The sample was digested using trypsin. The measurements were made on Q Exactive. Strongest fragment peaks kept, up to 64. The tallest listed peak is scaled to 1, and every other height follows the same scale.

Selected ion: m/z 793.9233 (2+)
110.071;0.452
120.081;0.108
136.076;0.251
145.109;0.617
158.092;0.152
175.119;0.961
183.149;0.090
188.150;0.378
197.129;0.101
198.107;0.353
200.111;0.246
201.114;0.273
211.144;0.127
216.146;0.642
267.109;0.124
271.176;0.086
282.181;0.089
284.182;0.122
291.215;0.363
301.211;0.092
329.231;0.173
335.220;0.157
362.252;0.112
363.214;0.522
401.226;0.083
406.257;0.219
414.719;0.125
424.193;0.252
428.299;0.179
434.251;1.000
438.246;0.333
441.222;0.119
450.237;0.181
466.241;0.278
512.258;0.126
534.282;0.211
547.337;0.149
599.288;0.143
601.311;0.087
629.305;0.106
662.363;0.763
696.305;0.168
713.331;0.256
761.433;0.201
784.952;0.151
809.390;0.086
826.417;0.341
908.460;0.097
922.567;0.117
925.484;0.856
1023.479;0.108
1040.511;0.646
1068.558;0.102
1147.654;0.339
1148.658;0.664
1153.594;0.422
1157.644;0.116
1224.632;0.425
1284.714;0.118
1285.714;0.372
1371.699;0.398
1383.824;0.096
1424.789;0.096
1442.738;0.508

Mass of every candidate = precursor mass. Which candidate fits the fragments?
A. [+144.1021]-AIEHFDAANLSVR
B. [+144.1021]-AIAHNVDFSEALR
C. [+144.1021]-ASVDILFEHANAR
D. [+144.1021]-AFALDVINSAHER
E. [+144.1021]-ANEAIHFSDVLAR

D fits best. How many b and y ions does each candidate match? 4 for A, 4 for B, 3 for C, 17 for D and 3 for E.

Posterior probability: 0.99
Fragment ions:
175.119	y1
441.222	y3
512.258	y4
599.288	y5
713.331	y6
826.417	y7
925.484	y8
1040.511	y9
1153.594	y10
1224.632	y11
1371.699	y12
216.146	b1
363.214	b2
434.251	b3
547.337	b4
662.363	b5
761.433	b6
158.092	y1-NH3
424.193	y3-NH3
696.305	y6-NH3
809.390	y7-NH3
908.460	y8-NH3
1023.479	y9-NH3
188.150	a1
335.220	a2
406.257	a3
267.109	int(HE)
110.071	imm(H)
120.081	imm(F)
145.109	tag ion